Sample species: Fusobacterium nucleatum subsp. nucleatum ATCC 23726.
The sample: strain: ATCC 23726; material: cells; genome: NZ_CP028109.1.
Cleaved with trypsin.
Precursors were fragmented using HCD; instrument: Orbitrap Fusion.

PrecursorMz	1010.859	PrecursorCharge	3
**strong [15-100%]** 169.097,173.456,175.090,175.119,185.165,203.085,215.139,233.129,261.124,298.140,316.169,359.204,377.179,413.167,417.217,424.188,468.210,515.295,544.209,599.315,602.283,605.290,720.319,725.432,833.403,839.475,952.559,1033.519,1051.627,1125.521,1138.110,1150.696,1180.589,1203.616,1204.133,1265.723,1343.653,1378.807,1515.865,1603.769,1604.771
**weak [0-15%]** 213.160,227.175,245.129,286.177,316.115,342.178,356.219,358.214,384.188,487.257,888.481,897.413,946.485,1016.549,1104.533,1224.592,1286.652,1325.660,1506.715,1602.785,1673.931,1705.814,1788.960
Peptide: VLPAEDMPFLEDGTHLDVVLNPLGVPSR
Match probability: 99%
Other possibilities: none
Molecular formula: C136H216N34O42S; Calculated mass: 3029.5532 Da; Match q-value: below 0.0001; Taxon: Fusobacterium nucleatum; Measured neutral mass: 3029.555 Da; Residues the ladder does not order: V1-L2, P3-A4, E5-M7, P8-E11, G13-T14, P22-L23, G24-V25, P26-S27
What each peak is:
  175.119 y1 +R
  359.204 y3 +PS
  515.295 y5 +GV
  725.432 y7 +PL
  839.475 y8 +N
  952.559 y9 +L
  1051.627 y10 +V
  1150.696 y11 +V
  1265.723 y12 +D
  1378.807 y13 +L
  1515.865 y14 +H
  1673.931 y16 +GT
  1788.960 y17 +D
  1138.110 y21^2
  1325.660 y24^2 +EDM
  213.160 b2 +VL
  342.178 y3-NH3
  1224.592 b11-H2O
  185.165 a2
  298.140 PAE internal
  316.115 AED internal
  358.214 PFL internal
  413.167 PAED internal
  487.257 PFLE internal
  544.209 PAEDM internal
  602.283 PFLED internal